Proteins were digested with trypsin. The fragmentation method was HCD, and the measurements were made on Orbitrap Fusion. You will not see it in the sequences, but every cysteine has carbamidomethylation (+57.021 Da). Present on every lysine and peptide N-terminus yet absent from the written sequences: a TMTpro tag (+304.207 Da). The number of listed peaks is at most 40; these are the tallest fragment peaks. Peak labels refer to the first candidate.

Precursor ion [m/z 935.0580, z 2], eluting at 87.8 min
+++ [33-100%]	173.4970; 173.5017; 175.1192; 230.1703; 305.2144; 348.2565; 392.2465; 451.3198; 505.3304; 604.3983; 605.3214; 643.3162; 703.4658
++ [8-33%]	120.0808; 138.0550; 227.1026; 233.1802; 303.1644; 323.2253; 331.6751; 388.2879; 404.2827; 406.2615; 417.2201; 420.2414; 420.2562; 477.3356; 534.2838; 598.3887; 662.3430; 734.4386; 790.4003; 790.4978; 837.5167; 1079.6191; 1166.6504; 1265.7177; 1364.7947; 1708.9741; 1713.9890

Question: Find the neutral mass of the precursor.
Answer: The expression (m/z − 1.00728) × 2 evaluates to 1868.101 Da.

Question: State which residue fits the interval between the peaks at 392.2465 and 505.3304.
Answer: The spacing comes out at 113.0839. That corresponds to leucine or isoleucine (L/I), residue mass 113.0841.

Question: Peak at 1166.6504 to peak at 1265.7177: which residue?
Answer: With a residue mass of 99.0684, valine (V) matches the gap of 99.0673.

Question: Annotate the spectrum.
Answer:
175.1192  y1
305.2144  tag ion
392.2465  b1
417.2201  y3
477.3356  a2
505.3304  b2
604.3983  b3
643.3162  y5
703.4658  b4
790.4978  b5
1079.6191  y9
1166.6504  y10
1265.7177  y11
1364.7947  y12

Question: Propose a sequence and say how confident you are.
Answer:
1) SIVVSPILIPENQR (almost certain, 99%)

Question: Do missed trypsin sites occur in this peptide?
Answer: No.

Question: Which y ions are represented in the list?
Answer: y1, y3, y5, y9, y10, y11 and y12.

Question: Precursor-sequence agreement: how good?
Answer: Since the calculated m/z is 935.0601, the error works out to -2.2 ppm.